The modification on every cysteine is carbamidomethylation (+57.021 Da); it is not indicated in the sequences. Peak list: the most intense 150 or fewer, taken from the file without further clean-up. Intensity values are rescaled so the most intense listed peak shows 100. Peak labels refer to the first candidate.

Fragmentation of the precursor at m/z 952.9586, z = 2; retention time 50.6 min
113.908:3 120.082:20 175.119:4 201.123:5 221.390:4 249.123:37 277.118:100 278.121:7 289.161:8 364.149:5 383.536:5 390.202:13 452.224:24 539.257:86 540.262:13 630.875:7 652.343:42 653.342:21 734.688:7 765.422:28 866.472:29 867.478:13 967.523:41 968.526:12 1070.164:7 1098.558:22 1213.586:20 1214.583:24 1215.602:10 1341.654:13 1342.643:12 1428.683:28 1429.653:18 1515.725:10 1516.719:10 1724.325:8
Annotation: 175.119 y1+ +R; 289.161 y2+ +N; 452.224 y3+ +Y; 539.257 y4+ +S; 652.343 y5+ +L; 765.422 y6+ +L; 866.472 y7+ +T; 967.523 y8+ +T; 1098.558 y9+ +M; 1213.586 y10+ +D; 1341.654 y11+ +Q; 1428.683 y12+ +S; 1515.725 y13+ +S; 277.118 b2+ +FE; 390.202 b3+ +L; 249.123 a2+; 201.123 int LS; 120.082 F immonium; 278.121 b2+ iso1; 540.262 y4+ iso1; 653.342 y5+ iso1; 867.478 y7+ iso1; 968.526 y8+ iso1; 1214.583 y10+ iso1; 1516.719 y13+ iso1
Rank 1: FELSSQDMTTLLSYNR
Certainty: confident, 99%
Competing matches: nothing close
PTMs: none
Formula: C82H129N21O29S
Explained intensity: 88%
Protein: Aldo-keto reductase family 1 member B1 (AKR1B1, P15121)
Location: 279-294
Observed mass: 1903.903 Da

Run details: Source organism: Homo sapiens. Which fragmentation method? HCD.